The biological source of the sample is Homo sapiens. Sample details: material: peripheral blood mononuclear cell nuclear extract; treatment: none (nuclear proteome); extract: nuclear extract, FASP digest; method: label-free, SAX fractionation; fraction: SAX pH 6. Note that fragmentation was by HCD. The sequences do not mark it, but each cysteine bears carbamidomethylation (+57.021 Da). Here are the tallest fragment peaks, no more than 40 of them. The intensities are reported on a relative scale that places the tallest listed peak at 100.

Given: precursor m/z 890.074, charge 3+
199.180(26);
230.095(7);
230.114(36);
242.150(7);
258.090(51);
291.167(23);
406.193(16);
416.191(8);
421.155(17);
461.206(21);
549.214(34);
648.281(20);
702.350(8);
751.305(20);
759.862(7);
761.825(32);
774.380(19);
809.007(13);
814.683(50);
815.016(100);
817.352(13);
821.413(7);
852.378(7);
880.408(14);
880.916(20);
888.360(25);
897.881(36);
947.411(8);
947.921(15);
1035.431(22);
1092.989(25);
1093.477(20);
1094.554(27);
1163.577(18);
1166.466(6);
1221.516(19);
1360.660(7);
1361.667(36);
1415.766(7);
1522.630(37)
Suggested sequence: LLPCYQVGSQPSTAMFHSEEN[+0.9840]GSK (prob. 0.90)
Mods: deamidation on N21
Bonds covered: 12 of 23
Source protein: Transformation/transcription domain-associated protein (TRRAP, Q9Y4A5)
Location: 1062-1085
Stretches of unproven order: P3-C4, Y5-Q6, G8-Q10, P11-A14, S18-E20, G22-K24
Peak labels: [(291.167, "y3"), (406.193, "y4"), (751.305, "y7"), (888.360, "y8"), (1035.431, "y9"), (1166.466, "y10"), (1522.630, "y14"), (761.825, "y14++"), (897.881, "y17++"), (947.411, "y18++"), (1092.989, "y20++"), (1221.516, "y22++"), (814.683, "y22+++"), (852.378, "y23+++"), (817.352, "y15-NH3++"), (199.180, "a2"), (421.155, "int(PCY)"), (648.281, "int(PCYQV)"), (815.016, "y22+++ M+1"), (947.921, "y18++ M+1")]